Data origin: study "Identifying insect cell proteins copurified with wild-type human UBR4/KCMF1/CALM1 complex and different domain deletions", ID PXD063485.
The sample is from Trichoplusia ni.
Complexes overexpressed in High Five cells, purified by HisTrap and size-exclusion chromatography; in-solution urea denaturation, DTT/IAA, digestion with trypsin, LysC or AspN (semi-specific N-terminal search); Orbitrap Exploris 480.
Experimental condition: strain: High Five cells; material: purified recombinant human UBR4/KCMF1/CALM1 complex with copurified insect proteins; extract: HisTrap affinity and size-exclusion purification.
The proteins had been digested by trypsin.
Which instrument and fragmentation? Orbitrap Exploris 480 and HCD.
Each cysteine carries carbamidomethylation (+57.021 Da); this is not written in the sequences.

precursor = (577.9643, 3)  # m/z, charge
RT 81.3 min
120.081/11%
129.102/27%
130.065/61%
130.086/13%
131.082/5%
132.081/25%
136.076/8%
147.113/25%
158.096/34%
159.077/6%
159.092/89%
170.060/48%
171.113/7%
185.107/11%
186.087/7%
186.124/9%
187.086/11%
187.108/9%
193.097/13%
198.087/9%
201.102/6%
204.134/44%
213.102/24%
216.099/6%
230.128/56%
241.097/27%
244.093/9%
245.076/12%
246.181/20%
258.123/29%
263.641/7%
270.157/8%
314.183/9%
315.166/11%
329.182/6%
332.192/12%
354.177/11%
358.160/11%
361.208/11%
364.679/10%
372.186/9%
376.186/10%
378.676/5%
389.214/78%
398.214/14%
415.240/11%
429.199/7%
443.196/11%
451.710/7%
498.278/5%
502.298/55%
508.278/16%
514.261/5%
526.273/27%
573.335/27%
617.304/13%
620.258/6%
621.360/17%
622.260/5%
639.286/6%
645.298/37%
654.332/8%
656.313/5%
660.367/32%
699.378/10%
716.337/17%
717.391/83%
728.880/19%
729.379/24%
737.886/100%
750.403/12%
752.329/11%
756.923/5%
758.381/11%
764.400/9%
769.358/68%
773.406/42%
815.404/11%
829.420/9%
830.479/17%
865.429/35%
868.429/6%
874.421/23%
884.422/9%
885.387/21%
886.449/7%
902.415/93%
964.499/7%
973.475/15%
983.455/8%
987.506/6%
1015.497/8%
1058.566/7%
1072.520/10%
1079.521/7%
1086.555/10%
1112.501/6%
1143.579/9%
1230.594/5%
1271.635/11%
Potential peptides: {"WAPRDFELGSALGQGK": "99%"}
Modified residues: none | Mass error: -1.7 ppm | Explained intensity: 59% | From protein: Aurora kinase (LOC113499204, A0A7E5W4E2) | Protein positions: 26-41 | Precursor neutral mass: 1730.871 Da | Residues whose order the peaks leave open: P3-E7
Assignments:
120.081	imm(F)
129.102	y1-H2O
130.086	y1-NH3
131.082	int SA-CO
147.113	y1
159.077	int SA
159.092	imm(W)
171.113	int LG
186.087	int GQ
186.124	y2-H2O
187.108	y2-NH3
198.087	int GSA-H2O
204.134	y2
216.099	int GSA
230.128	a2
258.123	b2
314.183	y3-H2O
315.166	y3-NH3
329.182	int LGSA
332.192	y3
372.186	y4-NH3
378.676	b6-NH3^2
389.214	y4
443.196	b7-NH3^2
451.710	b7^2
502.298	y5
573.335	y6
645.298	int PRDFE
660.367	y7
699.378	y8-H2O
717.391	y8
728.880	y14-H2O^2
729.379	y14-NH3^2
737.886	y14^2
758.381	int PRDFEL
764.400	y15-H2O^2
773.406	y15^2
830.479	y9
874.421	a7
885.387	b7-NH3
902.415	b7
987.506	a8
1015.497	b8
1072.520	b9
1230.594	b11